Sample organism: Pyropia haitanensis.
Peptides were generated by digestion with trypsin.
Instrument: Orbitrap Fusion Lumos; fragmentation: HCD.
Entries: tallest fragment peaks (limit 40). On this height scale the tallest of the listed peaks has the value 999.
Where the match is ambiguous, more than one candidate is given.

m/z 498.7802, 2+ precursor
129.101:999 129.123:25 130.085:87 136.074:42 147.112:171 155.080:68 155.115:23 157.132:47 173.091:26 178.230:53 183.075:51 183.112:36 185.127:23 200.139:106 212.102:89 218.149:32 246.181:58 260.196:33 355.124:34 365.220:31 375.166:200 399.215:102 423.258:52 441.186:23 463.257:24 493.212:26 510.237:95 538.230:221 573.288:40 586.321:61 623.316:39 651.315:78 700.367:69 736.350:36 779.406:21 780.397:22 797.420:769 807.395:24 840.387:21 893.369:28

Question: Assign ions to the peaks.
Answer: 147.11 = y1, 260.20 = y2, 423.26 = y3, 586.32 = y4, 700.37 = y5, 797.42 = y6, 399.22 = y6^2+, 463.26 = y7^2+, 200.14 = b2, 129.10 = y1-18, 130.09 = y1-17, 780.40 = y6-17, 183.11 = b2-17, 375.17 = internal PNY, 538.23 = internal PNYY, 651.32 = internal PNYYI, 136.07 = Y immonium

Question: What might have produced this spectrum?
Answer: AKPNYYIK
Estimated confidence: high, 99%

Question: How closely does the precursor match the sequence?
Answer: Error +1.8 ppm vs. calculated m/z 498.7793.

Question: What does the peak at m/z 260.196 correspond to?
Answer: That's y2 at m/z 260.196, in other words the last 2 residues (IK), charge 1+.